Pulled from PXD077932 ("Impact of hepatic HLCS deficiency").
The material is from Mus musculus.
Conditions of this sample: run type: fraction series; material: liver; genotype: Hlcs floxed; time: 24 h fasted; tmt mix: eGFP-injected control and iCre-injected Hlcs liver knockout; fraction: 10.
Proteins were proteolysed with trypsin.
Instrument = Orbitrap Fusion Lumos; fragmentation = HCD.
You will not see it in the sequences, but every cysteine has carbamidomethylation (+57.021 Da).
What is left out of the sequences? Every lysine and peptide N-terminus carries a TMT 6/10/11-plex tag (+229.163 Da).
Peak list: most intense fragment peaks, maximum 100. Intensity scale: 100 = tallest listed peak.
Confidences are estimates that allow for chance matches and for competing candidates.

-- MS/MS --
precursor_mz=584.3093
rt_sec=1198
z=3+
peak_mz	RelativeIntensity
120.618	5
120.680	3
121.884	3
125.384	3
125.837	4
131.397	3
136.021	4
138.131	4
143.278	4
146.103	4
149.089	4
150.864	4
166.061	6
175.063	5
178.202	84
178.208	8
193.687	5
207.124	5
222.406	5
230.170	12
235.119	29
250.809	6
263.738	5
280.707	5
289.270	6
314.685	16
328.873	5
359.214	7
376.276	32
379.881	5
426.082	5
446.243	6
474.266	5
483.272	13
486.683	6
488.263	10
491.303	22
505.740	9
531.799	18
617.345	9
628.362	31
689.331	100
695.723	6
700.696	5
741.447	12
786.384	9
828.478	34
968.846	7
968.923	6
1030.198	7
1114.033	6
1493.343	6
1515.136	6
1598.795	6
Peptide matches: {"ESQDPHSIHDK": "confident"}
Formula: C69[13C]8H121N19[15N]2O25
Monoisotopic mass: 1749.9052 Da
Matched intensity: 57%
Bond coverage: 9 of 10
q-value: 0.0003
Protein: 182 kDa tankyrase-1-binding protein (Tnks1bp1, P58871)
Residues: 844-854
Order not shown by the fragments: Q3-D4
Fragment matches: 207.124 = int PH-CO; 230.170 = intact tag; 235.119 = int PH; 314.685 = y3 2+; 359.214 = b1; 376.276 = y1; 446.243 = b2; 474.266 = y6-H2O 2+; 483.272 = y6 2+; 491.303 = y2; 505.740 = b7 2+; 531.799 = y7 2+; 628.362 = y3; 689.331 = b4; 741.447 = y4; 786.384 = b5; 828.478 = y5